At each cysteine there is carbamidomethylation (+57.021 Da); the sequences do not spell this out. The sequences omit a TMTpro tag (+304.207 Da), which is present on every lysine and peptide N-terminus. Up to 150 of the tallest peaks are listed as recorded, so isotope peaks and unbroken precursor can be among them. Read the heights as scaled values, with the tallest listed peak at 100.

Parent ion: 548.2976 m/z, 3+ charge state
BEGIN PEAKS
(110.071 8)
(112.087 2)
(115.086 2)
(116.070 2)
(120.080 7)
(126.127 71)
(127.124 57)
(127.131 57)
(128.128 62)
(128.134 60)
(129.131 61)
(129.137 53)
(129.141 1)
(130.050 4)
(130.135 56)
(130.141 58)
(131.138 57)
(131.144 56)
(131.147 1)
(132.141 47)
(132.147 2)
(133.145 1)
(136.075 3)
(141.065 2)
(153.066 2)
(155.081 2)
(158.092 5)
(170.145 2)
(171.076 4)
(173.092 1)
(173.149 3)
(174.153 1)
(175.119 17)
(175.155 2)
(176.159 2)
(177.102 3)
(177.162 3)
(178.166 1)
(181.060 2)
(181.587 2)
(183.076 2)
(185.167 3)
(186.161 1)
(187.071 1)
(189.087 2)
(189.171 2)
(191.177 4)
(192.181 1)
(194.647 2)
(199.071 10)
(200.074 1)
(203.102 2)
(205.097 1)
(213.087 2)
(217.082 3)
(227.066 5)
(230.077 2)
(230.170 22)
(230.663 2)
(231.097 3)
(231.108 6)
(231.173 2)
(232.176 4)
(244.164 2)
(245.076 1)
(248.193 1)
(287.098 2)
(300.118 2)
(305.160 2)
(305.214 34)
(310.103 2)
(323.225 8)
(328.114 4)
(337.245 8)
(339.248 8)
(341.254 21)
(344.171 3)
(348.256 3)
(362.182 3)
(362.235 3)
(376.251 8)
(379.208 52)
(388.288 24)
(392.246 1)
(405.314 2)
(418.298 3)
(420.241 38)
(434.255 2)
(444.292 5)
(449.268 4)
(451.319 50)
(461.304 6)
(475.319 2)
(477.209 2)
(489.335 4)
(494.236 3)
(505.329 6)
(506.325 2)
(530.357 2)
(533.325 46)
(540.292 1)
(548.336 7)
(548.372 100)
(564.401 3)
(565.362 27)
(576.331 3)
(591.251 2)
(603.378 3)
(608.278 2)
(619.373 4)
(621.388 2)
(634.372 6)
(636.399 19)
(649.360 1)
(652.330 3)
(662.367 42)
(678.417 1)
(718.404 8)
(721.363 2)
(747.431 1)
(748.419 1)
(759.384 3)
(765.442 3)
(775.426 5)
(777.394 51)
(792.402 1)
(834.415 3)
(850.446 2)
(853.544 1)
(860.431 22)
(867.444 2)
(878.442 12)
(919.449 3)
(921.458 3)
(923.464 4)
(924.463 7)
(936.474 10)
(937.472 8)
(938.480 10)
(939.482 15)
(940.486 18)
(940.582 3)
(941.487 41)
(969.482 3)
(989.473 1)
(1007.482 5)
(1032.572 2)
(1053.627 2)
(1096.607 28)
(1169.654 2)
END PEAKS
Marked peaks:
y1	451.319
y2	565.362
y3	636.399
y4	765.442
b1	420.241
b2	533.325
b3	662.367
b4	777.394
b5	878.442
b6	1007.482
y3-NH3	619.373
y4-H2O	747.431
y4-NH3	748.419
b4-H2O	759.384
b5-H2O	860.431
b6-H2O	989.473
a1	392.246
a2	505.329
a3	634.372
a5	850.446
cleaved tag	305.214
tag reporter	126.127
tag reporter	127.124
tag reporter	127.131
tag reporter	128.128
tag reporter	128.134
tag reporter	129.131
tag reporter	129.137
tag reporter	129.141
tag reporter	130.135
tag reporter	130.141
tag reporter	131.138
tag reporter	131.144
tag reporter	131.147
tag reporter	132.141
tag reporter	132.147
tag reporter	133.145
Peptide matches:
- DLEDTEANK, probability 0.99
Modified residues: only the fixed ones
Molecular formula: C57[13C]14H117N13[15N]4O26
Mass error: +0.2 ppm
Explained intensity: 62%
Protein: Structural maintenance of chromosomes protein 3 (Smc3, Q9CW03)
Location: 419-427
Stretches of unproven order: none
Likely co-fragmented peptide: AINDGFR (2+, m/z 548.81): y1 175.119, y3 379.208, b2 489.335, y4 494.236, b3 603.378, y5 608.278, b4 718.404, y6 721.363, b5 775.426

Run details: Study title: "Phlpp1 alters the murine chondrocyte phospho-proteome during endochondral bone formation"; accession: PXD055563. The sample originates from Mus musculus. Sample details: material: chondrocytes; extract: total protein (unenriched); fraction: 12. Protease used: trypsin. Run on Orbitrap Fusion Lumos.